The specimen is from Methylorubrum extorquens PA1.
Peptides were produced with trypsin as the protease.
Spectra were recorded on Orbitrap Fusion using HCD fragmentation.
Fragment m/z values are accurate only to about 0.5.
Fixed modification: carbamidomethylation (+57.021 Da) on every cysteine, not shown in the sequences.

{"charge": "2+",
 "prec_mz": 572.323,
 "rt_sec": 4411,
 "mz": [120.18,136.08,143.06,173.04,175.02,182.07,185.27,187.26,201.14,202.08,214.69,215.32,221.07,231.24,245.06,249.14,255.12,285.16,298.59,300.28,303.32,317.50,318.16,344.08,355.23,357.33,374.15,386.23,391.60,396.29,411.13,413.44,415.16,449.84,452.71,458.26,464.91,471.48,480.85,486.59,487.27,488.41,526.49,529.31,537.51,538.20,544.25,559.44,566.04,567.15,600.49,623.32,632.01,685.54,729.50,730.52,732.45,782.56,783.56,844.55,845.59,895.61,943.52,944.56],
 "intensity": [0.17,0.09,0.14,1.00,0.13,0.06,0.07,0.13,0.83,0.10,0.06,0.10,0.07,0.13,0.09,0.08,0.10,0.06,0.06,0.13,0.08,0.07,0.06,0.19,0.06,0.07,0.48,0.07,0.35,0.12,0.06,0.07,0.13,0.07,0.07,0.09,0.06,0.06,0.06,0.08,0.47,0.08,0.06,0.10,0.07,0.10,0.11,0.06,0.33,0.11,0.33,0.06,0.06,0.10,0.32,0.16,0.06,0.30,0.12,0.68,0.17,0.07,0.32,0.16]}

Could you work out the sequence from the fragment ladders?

The precursor at m/z 572.323 with charge 2+ has a neutral mass of 1142.631 Da.

y ions read from the C-terminal end; the starting point is water plus a proton (19.018):
y1 175.02: +156.00 = R
y2 303.32: +128.30 = K/Q
y3 374.15: +70.83 = A
y4 487.27: +113.12 = L/I
y5 600.49: +113.22 = L/I
y6 729.50: +129.01 = E
y7 844.55: +115.05 = D
y8 943.52: +98.97 = V
Gap between the last y ion and the whole peptide (MH+): 200.12 = a gap that may be A + E, or L/I + S, or T + V (this step gives no order)

b ladder as read from the N-terminus, with a proton (1.007) as the base:
b2 201.14: +200.13 = a gap that may be A + E, or L/I + S, or T + V (this step gives no order)
b3 300.28: +99.14 = V
b4 415.16: +114.88 = D
b5 544.25: +129.09 = E

Result: [gap 200.13]VDELLA(K/Q)R, incomplete where a mass is shown. L = Leu or Ile.

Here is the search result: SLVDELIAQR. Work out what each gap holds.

SL accounts for the 200.13 gap (calc. 200.116).
The peptide's calculated mass is 1142.630 Da.

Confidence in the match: 0.99
Peak identities:
175.02 → y1 +R
303.32 → y2 +Q
374.15 → y3 +A
487.27 → y4 +I
600.49 → y5 +L
729.50 → y6 +E
844.55 → y7 +D
943.52 → y8 +V
201.14 → b2 +SL
300.28 → b3 +V
415.16 → b4 +D
544.25 → b5 +E
285.16 → y2-H2O
357.33 → y3-NH3
173.04 → a2
488.41 → y4 M+1
730.52 → y6 M+1
845.59 → y7 M+1
944.56 → y8 M+1